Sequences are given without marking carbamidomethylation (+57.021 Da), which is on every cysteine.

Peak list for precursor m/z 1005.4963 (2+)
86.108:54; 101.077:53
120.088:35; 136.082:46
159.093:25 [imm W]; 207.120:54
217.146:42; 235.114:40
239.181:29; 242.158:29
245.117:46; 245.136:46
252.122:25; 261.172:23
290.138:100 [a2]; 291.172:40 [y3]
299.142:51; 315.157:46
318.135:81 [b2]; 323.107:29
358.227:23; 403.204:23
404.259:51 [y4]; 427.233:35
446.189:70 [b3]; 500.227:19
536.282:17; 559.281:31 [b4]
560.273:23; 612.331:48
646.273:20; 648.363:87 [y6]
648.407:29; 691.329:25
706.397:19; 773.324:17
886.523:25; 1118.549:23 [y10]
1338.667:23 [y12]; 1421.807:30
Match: MWQIIGYDQNIPFLSGK
Certainty: 99%
Modifications: none
Calculated mass: 2009.0081 Da
Precursor error: -14.9 ppm
Matched intensity: 35%
Cleavages seen: 8 of 16
Order taken from the database: M1-W2, G6-Y7, D8-I11, P12-F13, S15-K17

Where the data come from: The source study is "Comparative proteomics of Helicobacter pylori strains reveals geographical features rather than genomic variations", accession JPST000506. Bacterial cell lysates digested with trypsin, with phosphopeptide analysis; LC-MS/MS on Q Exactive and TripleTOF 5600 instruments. Conditions of this sample: organism: Helicobacter pylori. The proteins underwent trypsin digestion.